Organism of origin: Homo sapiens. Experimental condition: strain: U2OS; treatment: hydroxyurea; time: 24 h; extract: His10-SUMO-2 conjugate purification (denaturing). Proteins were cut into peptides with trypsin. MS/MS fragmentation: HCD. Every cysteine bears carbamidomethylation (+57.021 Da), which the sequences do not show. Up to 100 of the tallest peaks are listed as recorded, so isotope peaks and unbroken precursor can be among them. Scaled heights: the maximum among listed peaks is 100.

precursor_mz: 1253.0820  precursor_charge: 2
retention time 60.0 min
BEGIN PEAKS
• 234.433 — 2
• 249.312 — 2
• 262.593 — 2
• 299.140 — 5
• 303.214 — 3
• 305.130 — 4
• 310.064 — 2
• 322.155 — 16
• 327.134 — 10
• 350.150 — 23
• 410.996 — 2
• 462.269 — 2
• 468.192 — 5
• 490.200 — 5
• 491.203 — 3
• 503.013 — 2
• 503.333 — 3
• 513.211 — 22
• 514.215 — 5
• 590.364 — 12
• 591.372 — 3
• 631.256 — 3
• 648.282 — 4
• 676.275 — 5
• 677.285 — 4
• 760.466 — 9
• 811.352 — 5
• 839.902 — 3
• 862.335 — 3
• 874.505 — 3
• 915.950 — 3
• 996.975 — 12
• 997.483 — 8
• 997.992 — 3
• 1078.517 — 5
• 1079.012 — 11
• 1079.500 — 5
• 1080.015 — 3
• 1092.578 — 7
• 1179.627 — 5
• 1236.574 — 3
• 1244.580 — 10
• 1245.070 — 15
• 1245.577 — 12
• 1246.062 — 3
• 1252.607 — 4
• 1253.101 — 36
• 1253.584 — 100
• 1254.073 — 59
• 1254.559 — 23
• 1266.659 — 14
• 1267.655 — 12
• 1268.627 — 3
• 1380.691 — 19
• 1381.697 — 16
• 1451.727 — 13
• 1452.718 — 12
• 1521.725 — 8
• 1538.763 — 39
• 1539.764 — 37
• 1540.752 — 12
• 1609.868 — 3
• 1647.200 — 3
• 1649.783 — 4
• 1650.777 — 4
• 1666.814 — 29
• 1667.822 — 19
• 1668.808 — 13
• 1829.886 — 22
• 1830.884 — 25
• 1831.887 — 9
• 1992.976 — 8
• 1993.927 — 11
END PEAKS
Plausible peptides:
1. WYYYYQSANSSSMNGLSSLRK, high, 99%
Molecular formula: C112H161N29O35S | Error: +2.5 ppm | Backbone bonds with an ion: 15 of 20 | Source protein: Zinc fingers and homeoboxes protein 1 (ZHX1, Q9UKY1) | Protein's organism: Homo sapiens | Precursor neutral mass: 2504.149 Da
Explained peaks: 299.140: internal YY-CO, 303.214: y_2, 322.155: a_2, 327.134: internal YY, 350.150: b_2, 490.200: internal YYY, 491.203: internal YYY 13C, 503.333: y_4, 513.211: b_3, 514.215: b_3 13C, 590.364: y_5, 591.372: y_5 13C, 648.282: a_4, 676.275: b_4, 760.466: y_7, 874.505: y_8, 996.975: y_18^2, 997.483: y_18^2 13C, 997.992: y_18^2 13C2, 1078.517: y_19^2, 1079.012: y_19^2 13C, 1092.578: y_10, 1179.627: y_11, 1244.580: precursor-NH3^2, 1266.659: y_12, 1267.655: y_12 13C, 1380.691: y_13, 1381.697: y_13 13C, 1451.727: y_14, 1521.725: y_15-NH3, 1538.763: y_15, 1539.764: y_15 13C, 1649.783: y_16-NH3, 1650.777: y_16-NH3 13C, 1666.814: y_16, 1667.822: y_16 13C, 1829.886: y_17, 1830.884: y_17 13C, 1831.887: y_17 13C2, 1992.976: y_18